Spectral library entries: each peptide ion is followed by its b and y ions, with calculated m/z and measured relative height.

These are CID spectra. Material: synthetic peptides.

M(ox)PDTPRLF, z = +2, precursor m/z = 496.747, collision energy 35
166.09|47 "y1"
245.10|28 "b2"
266.67|2 "y4++"
279.17|11 "y2"
357.67|8 "b6++"
360.12|18 "b3"
414.21|67 "b7++"
423.23|38 "y7++"
435.27|8 "y3"
461.17|34 "b4"
532.32|100 "y4"
558.22|1 "b5"
633.37|76 "y5"
714.32|8 "b6"
748.40|70 "y6"
827.41|80 "b7"
845.45|29 "y7"

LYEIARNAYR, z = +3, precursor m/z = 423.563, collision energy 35
277.15|22 "b2"
338.18|2 "y2"
340.19|1 "y5++"
373.71|4 "b6++"
375.70|7 "y6++"
406.20|5 "b3"
432.25|12 "y7++"
496.77|100 "y8++"
523.26|3 "y4"
578.30|37 "y9++"

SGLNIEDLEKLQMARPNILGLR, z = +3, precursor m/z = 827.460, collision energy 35
258.14|2 "b3"
343.22|2 "y6++"
345.22|1 "y3"
372.19|3 "b4"
391.75|2 "y7++"
458.31|2 "y4"
469.80|3 "y8++"
485.27|5 "b5"
505.32|3 "y9++"
571.39|6 "y5"
606.83|4 "b11++"
614.31|2 "b6"
634.87|9 "y11++"
670.86|5 "b12++"
685.44|5 "y6"
691.41|21 "y12++"
729.34|5 "b7"
736.38|8 "b13++"
755.46|26 "y13++"
771.90|8 "b14++"
782.49|14 "y7"
819.98|10 "y14++"
842.43|4 "b8"
849.95|4 "b15++"
876.52|27 "y15++"
898.47|4 "b16++"
934.03|45 "y16++"
938.59|2 "y8"
955.49|5 "b17++"
971.47|3 "b9"
998.55|100 "y17++"
1009.63|3 "y9"
1012.04|4 "b18++"
1055.10|42 "y18++"
1068.58|5 "b19++"
1097.09|5 "b20++"
1099.56|3 "b10"
1112.12|18 "y19++"
1140.67|4 "y10"
1153.63|4 "b21++"
1168.66|2 "y20++"
1212.65|9 "b11"